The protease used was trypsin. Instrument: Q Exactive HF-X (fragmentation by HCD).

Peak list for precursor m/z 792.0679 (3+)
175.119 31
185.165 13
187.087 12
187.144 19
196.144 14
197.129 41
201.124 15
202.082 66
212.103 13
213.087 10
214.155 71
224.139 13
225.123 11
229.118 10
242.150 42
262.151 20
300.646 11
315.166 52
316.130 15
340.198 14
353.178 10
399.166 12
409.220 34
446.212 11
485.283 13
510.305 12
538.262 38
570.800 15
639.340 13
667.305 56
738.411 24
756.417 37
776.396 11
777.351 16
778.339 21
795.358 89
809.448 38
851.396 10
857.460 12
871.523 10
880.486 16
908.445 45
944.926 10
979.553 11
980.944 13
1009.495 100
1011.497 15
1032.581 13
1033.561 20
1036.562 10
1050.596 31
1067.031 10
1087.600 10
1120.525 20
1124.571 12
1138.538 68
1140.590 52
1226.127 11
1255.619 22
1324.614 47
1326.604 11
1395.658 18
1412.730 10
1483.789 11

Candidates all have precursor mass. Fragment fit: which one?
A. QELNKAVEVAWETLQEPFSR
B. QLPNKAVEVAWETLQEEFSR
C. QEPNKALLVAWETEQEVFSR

QLPNKAVEVAWETLQEEFSR, labeled B. b and y ion matches: 3 for A, 16 for B and 3 for C.

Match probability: 90%
Assigned peaks: 175.119 = y1, 201.124 = int VE-CO, 212.103 = int PN, 214.155 = a2, 224.139 = b2-H2O, 225.123 = b2-NH3, 229.118 = int VE, 242.150 = b2, 262.151 = y2, 316.130 = int WE, 340.198 = int PNK, 409.220 = y3, 446.212 = y7-NH3++, 510.305 = int PNKAV, 538.262 = y4, 667.305 = y5, 777.351 = y6-H2O, 778.339 = y6-NH3, 795.358 = y6, 880.486 = b8, 908.445 = y7, 979.553 = b9, 1009.495 = y8, 1032.581 = b10-H2O, 1033.561 = b10-NH3, 1050.596 = b10, 1067.031 = y18++, 1120.525 = y9-H2O, 1138.538 = y9, 1324.614 = y10, 1395.658 = y11